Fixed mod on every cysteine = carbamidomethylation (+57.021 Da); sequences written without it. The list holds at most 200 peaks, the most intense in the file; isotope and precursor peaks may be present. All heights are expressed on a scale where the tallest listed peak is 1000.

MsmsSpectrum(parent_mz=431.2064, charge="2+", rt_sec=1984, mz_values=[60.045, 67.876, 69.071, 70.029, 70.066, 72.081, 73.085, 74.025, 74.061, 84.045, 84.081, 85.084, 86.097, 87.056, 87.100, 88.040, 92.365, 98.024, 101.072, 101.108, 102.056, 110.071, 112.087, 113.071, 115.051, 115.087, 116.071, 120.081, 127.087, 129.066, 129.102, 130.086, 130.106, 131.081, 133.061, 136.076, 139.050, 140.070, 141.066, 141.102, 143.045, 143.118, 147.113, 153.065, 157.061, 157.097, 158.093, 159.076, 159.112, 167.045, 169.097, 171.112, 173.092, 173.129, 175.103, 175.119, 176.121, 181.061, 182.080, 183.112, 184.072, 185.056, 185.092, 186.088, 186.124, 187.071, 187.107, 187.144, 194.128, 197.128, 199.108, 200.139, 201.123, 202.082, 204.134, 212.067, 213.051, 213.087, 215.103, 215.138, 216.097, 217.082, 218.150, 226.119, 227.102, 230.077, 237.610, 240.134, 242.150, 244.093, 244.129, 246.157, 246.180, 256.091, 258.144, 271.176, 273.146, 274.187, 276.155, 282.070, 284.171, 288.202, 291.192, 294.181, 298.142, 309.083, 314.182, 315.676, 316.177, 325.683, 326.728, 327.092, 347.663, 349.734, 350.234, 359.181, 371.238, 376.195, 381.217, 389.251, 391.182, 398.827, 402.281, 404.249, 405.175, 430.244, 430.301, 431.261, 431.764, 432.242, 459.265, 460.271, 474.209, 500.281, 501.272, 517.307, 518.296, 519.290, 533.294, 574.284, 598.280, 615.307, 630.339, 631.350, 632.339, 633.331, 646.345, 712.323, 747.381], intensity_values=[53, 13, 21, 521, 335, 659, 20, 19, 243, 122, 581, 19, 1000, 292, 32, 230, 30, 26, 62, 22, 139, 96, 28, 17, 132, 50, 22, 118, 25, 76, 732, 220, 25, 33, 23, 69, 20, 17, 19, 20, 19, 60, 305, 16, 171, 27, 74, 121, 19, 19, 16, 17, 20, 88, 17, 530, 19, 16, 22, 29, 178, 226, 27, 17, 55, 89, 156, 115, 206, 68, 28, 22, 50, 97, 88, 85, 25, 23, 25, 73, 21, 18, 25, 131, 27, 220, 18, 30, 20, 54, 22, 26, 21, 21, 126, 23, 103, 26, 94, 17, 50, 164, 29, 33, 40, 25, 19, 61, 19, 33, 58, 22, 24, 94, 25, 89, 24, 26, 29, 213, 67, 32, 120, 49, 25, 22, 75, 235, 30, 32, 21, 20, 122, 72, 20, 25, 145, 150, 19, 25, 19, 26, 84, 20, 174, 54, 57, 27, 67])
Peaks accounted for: Imm-T 74.061 | Imm-E-H2O 84.045 | Imm-L/I 86.097 | a(1) 87.056 | Imm-L/I M+1 87.100 | Imm-D 88.040 | Imm-E 102.056 | Imm-R-NH3 112.087 | y(1)-NH3 158.093 | y(1) 175.119 | y(1) M+1 176.121 | b(2)-NH3 212.067 | y(2)-NH3 271.176 | y(2) 288.202 | b(3)-NH3 327.092 | y(3)-H2O 371.238 | y(3) 389.251 | y(4)-H2O 500.281 | y(4)-NH3 501.272 | y(4) 518.296 | y(5)-H2O 615.307 | y(5) 633.331
Call: NNDETLR (confident)
Molecular formula: C33H56N12O15 | Calculated mass: 860.3988 Da | Precursor mass error: -0.7 ppm | Explained intensity: 27% | Backbone bonds with an ion: 5 of 6 | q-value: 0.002 | Observed mass: 860.398 Da | Order not shown by the fragments: none

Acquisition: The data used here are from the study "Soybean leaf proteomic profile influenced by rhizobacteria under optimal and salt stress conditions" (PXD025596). Species: Glycine max. Experimental condition: material: leaf; setting: growth chamber, vermiculite; time: 28 days after planting. Proteolysis was carried out with trypsin. The spectra were recorded on Q Exactive HF.